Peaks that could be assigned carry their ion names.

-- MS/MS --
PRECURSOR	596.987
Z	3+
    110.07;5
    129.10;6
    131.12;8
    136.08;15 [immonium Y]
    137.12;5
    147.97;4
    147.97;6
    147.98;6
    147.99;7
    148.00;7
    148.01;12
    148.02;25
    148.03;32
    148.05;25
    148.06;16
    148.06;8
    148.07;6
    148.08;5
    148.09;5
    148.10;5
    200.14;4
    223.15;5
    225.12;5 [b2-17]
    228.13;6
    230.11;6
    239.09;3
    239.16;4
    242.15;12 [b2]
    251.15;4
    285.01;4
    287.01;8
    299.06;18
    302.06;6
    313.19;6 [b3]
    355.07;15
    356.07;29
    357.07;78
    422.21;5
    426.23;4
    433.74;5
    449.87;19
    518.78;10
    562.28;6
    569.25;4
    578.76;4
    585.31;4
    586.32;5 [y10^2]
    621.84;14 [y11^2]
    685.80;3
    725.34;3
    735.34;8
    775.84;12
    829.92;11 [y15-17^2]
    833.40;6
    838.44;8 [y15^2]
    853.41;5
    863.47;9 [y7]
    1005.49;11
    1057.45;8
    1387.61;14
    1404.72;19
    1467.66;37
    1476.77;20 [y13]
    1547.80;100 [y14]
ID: LQAAYAGDK(+8.01)ADDIQK(+8.01)R(+10.01) (prob. 60%)
Neutral mass: 1787.939 Da

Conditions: The material is from Homo sapiens. Sample conditions: strain: Jurkat T cells with heavy-labelled Raji B cells; material: PD-1-OST affinity-purified complexes from cell lysate; extract: Strep-Tactin affinity purification. Protein digestion was performed with trypsin. Instrument: Orbitrap Fusion Lumos. The peak lists were processed by MaxQuant, which moves fragments of known charge to their 1+ m/z.